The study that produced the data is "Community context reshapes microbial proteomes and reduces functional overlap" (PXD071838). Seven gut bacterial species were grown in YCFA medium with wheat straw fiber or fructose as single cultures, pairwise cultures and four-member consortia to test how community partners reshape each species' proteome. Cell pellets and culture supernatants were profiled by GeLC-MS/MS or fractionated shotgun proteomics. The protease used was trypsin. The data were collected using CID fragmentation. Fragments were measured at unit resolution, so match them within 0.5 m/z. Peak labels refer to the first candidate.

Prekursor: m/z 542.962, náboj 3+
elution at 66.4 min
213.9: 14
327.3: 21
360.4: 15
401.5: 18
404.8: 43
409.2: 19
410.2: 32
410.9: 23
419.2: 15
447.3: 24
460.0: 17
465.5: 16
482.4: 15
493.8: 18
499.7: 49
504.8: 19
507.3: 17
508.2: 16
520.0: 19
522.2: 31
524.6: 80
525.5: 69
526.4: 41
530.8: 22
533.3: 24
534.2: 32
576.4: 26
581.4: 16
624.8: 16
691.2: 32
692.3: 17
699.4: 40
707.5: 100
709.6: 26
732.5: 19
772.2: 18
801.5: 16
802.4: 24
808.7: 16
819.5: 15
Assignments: {"b3+": 327.3, "b8++": 404.8, "y7++": 410.2, "y4+": 447.3, "y8++ or b9-H2O++": 460.0, "y5+": 576.4, "y6+": 691.2, "y6+ isotope": 692.3, "y13++": 707.5, "b7+": 709.6, "y7-H2O+": 801.5, "y7-NH3+": 802.4, "b8+": 808.7, "y7+": 819.5}
Plausible peptides: {"NVIVLGLVQDEN[Deamidated]GQK": 0.85, "NVIVLGLVQDENGQ[Deamidated]K": 0.15}
Intensity explained: 38%
Bonds covered: 7 of 14
Source protein: Isoleucine--tRNA ligase (ileS, A0A1M6B3W7)
Taxon: Butyrivibrio fibrisolvens
Observed mass: 1625.864 Da
Residues the ladder does not order: N1-V2, V4-L7, N12-K15